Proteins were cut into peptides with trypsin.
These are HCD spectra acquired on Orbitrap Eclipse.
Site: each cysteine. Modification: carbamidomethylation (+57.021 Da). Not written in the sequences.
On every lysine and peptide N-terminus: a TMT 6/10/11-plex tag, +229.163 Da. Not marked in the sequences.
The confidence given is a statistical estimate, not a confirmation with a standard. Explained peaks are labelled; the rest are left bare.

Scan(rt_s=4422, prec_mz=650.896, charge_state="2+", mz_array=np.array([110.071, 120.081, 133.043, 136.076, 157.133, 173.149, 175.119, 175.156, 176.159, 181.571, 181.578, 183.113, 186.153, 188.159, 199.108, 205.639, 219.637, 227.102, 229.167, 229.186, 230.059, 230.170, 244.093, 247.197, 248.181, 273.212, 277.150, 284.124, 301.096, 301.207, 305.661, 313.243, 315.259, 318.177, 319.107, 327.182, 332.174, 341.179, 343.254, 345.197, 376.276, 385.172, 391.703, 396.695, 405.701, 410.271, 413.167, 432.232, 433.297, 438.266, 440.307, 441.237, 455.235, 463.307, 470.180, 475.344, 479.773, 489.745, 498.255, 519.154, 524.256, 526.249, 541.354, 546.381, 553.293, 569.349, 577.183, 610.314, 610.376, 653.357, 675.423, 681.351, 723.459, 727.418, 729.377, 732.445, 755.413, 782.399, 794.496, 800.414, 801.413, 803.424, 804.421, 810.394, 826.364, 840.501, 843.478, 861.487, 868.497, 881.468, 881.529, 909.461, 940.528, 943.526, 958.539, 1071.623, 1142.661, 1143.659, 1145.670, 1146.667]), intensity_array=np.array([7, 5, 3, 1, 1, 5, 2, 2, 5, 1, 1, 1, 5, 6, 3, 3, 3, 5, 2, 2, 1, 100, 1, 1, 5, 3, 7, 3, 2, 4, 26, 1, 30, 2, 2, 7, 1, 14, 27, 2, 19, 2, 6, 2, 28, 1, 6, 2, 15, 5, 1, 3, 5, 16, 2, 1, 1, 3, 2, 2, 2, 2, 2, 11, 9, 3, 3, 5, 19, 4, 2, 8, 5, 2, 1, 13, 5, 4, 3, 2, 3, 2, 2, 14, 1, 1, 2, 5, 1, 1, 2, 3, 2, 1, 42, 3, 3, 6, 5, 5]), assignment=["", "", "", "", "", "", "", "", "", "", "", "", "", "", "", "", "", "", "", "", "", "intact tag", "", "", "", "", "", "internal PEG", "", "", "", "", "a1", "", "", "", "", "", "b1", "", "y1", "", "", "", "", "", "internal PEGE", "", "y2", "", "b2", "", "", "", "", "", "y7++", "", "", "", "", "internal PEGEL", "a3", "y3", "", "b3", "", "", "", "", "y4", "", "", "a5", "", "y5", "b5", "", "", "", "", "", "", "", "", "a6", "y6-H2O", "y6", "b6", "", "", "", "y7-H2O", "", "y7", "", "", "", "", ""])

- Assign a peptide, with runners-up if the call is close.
  1. LPEGELGK [very strong]
Probable co-eluting peptide: AHDGAEVCSAIFSK (3+, m/z 650.68): 438.266 b2 | 463.307 y2 | 553.293 b3 | 610.314 b4 | 610.376 y3 | 681.351 b5 | 723.459 y4 | 794.496 y5 | 810.394 b6 | 881.529 y6 | 909.461 b7